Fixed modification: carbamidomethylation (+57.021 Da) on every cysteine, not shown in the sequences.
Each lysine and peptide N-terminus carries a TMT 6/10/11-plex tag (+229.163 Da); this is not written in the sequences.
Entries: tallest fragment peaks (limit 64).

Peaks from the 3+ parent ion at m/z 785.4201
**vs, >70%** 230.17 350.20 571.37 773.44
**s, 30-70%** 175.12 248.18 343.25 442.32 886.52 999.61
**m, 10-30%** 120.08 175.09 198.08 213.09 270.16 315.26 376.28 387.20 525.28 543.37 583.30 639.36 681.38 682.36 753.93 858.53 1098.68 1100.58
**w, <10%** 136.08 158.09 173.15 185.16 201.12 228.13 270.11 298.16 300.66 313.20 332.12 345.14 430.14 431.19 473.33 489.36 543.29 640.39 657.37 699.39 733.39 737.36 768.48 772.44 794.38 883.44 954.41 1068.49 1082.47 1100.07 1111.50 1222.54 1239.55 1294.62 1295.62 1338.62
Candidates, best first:
  LVEW[Oxidation]IIVQCGPDVGRPDR | fairly confident
Formula: C101[13C]4H169N28[15N]O30S
Share of listed intensity explained: 70%
Backbone bonds with an ion: 11 of 17
From protein: Transgelin (TAGLN, Q01995)
Position in protein: 30-47
Protein's organism: Homo sapiens
Precursor neutral mass: 2353.238 Da
Marked peaks:
ion	m/z
y1-NH3	158.09
y1	175.12
PD internal	213.09
VQ internal	228.13
whole tag	230.17
GPD internal	270.11
y5++	300.66
VGR internal	313.20
a1	315.26
EW[Oxidation] internal	332.12
b1	343.25
y6++	350.20
y3	387.20
CGPD internal	430.14
VEW[Oxidation] internal	431.19
b2	442.32
PDVGR internal	525.28
a3	543.37
b3	571.37
y5-NH3	583.30
y6-H2O	681.38
y6-NH3	682.36
y6	699.39
b4	773.44
a5	858.53
y15-H2O++	883.44
b5	886.52
b6	999.61
b7	1098.68
y10-NH3	1111.50
y11-NH3	1239.55
y12-NH3	1338.62

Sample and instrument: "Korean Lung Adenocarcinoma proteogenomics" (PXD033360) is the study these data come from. Biological source: Homo sapiens. Experimental condition: material: lung tissue; clinical group: never-smoker lung adenocarcinoma without EGFR or ALK alteration; extract: tryptic peptides, high-pH reversed-phase fraction, global proteome; fraction: 6. The proteins underwent trypsin digestion. Fragment spectra were generated by HCD and measured on Q Exactive.